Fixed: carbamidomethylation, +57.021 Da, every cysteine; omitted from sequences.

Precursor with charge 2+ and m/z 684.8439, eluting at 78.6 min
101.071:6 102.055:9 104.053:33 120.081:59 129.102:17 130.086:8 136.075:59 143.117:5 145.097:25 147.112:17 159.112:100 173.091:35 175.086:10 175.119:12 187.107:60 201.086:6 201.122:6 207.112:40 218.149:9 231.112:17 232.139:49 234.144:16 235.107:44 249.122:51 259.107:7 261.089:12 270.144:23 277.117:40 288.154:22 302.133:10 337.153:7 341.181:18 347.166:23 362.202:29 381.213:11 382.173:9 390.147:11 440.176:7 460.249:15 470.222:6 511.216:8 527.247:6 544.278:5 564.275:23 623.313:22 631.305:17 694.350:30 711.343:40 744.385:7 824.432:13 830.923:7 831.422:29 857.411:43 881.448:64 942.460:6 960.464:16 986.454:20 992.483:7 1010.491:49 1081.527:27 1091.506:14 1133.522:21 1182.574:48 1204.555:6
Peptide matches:
1. SVTAEGLFW[Oxidation]GASK (90%)
Modified residues: oxidation on W9
Explained intensity: 53%
Cleavages seen: 10 of 12
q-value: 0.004
Source protein: Translation elongation factor EF1B beta/delta subunit guanine nucleotide exchange domain-containing protein (MARPO_0064s0033, A0A2R6WR75)
Position in protein: 180-192
Organism: Marchantia polymorpha
Observed mass: 1367.673 Da
Order not shown by the fragments: S1-V2, G10-A11
Peak assignments: 159.11 a_2, 881.45 y_8, 187.11 b_2, 120.08 immonium F, 1010.49 y_9, 1182.57 y_11, 711.34 y_6, 173.09 internal TA, 362.20 y_4, 1081.53 y_10, 145.10 internal TA-CO, 564.28 y_5, 347.17 y_6-H2O++, 270.14 b_3-H2O, 288.15 b_3, 341.18 b_4-H2O, 129.10 y_1-H2O, 147.11 y_1, 234.14 y_2, 824.43 y_7, 302.13 internal TAE, 102.06 immonium E, 130.09 y_1-NH3, 992.48 y_9-H2O, 1204.56 b_12-H2O, 201.12 internal VT, 470.22 b_5-H2O, 527.25 b_6-H2O, 201.09 internal AE

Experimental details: Sample from Marchantia polymorpha. Conditions of this sample: run type: fraction series; material: thallus with rhizoids; pooled conditions: Tak-1, Tak-2, Mpfer-1, Mpmri-1; extract: strong cation exchange fractionation; fraction: SCX fraction 7. Digestion of the proteins employed trypsin. Instrument: Q Exactive Plus; fragmentation: HCD.